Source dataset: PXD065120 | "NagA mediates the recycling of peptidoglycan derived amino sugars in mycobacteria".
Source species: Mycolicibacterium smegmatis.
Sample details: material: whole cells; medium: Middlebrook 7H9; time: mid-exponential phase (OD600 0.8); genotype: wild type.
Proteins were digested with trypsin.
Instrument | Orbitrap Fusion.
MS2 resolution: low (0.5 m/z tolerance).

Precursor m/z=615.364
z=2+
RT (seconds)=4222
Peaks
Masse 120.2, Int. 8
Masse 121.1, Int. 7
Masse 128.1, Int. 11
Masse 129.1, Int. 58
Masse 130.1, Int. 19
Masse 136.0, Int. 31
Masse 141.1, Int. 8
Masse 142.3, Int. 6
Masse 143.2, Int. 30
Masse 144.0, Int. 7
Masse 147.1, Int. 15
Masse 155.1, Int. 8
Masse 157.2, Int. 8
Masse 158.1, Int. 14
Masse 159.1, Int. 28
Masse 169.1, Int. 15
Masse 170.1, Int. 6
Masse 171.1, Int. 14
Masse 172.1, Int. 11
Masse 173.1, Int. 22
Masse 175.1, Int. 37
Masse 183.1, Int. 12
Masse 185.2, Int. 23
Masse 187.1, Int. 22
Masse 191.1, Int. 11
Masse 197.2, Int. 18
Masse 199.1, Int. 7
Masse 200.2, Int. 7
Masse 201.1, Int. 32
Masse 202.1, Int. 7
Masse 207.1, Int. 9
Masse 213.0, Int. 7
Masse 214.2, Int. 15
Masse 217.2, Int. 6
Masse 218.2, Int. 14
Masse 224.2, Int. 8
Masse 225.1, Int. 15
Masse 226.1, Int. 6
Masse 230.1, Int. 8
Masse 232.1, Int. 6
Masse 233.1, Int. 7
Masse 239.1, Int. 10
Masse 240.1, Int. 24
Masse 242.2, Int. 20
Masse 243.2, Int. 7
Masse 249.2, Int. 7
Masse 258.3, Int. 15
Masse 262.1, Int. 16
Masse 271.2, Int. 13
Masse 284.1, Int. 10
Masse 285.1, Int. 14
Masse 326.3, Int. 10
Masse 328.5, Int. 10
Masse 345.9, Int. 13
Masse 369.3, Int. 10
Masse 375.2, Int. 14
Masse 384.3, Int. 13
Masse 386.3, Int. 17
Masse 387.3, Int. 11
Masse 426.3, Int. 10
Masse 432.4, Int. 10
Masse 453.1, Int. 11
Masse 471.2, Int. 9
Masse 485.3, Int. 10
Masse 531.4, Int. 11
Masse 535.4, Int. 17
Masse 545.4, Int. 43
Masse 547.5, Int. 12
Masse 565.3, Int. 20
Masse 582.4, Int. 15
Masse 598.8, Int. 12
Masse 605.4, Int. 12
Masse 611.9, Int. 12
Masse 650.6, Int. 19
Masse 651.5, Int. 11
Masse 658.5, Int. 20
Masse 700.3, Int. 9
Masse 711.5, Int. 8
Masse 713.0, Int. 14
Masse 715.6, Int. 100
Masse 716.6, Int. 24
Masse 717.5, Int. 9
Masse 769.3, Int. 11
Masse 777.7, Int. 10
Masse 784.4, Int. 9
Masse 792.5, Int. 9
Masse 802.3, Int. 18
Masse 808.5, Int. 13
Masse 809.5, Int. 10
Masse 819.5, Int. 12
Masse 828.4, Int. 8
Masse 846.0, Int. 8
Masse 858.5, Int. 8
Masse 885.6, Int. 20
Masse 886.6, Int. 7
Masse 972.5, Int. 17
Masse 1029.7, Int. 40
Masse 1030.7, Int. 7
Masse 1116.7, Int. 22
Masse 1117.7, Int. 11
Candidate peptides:
* LSGSGIGIGILSR (0.99)
Mods: none
Molecular formula: C53H96N16O17
Bond coverage: 10 of 12
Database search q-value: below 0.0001
Protein match: Propanediol utilization: dehydratase, medium subunit (MSMEG_1548, A0QSP2)
Position in protein: 91-103
Organism: Mycolicibacterium smegmatis
Observed mass: 1228.713 Da
Order not shown by the fragments: G5-I6, G9-I10
Peak labels:
y1-18 157.2
a2 173.1
y1 175.1
b2-18 183.1
b2 201.1
a3 230.1
b3-18 240.1
b3 258.3
y2 262.1
y3 375.2
b5-18 384.3
y5 545.4
y6 658.5
y7 715.6
y7 13C 716.6
y9 885.6
y9 13C 886.6
y10 972.5
y11 1029.7
y11 13C 1030.7
y12 1116.7
y12 13C 1117.7